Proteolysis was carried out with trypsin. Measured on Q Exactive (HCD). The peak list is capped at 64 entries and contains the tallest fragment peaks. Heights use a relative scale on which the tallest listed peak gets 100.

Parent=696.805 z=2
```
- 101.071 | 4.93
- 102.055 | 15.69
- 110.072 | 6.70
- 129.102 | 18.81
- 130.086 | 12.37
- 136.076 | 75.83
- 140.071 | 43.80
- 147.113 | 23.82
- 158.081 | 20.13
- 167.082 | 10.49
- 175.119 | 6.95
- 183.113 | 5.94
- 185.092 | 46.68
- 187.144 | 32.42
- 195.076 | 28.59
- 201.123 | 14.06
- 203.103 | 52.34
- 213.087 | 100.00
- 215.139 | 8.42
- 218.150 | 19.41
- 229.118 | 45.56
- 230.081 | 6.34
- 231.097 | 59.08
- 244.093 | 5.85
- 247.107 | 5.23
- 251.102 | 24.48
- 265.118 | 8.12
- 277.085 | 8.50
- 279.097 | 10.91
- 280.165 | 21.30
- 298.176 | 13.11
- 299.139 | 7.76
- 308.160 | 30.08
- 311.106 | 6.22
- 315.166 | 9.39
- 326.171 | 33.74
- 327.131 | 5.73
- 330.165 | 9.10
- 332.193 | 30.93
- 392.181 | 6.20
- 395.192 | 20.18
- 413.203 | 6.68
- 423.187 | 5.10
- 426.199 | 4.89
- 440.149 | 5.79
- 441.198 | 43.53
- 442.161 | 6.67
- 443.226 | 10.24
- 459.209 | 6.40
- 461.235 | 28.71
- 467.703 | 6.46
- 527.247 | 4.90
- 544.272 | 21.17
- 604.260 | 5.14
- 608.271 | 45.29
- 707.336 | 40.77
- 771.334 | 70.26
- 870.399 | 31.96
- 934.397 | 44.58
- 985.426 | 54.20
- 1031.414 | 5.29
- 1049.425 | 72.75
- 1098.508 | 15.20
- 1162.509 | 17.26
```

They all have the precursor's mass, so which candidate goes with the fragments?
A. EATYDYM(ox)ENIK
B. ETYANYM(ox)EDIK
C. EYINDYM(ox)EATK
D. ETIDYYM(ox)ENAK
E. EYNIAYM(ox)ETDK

D

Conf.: 99%
What each peak is: {"a1": 102.055, "y1-H2O": 129.102, "y1-NH3": 130.086, "immonium Y": 136.076, "y1": 147.113, "internal TI-CO": 187.144, "y2-NH3": 201.123, "a2": 203.103, "b2-H2O": 213.087, "internal TI": 215.139, "y2": 218.150, "internal ID": 229.118, "b2": 231.097, "internal EN": 244.093, "internal DY-CO": 251.102, "internal M(ox)E": 277.085, "internal DY": 279.097, "internal YY-CO": 299.139, "internal YM(ox)": 311.106, "y3-NH3": 315.166, "b3-H2O": 326.171, "internal YY": 327.131, "internal TID": 330.165, "y3": 332.193, "internal IDY": 392.181, "internal YM(ox)E": 440.149, "b4-H2O": 441.198, "internal DYY": 442.161, "y4-H2O": 443.226, "b4": 459.209, "y4": 461.235, "y7²⁺": 467.703, "y5-CH4SO": 544.272, "b5-H2O": 604.260, "y5": 608.271, "y6-CH4SO": 707.336, "y6": 771.334, "y7-CH4SO": 870.399, "y7": 934.397, "y8-CH4SO": 985.426, "y8-H2O": 1031.414, "y8": 1049.425, "y9-CH4SO": 1098.508, "y9": 1162.509}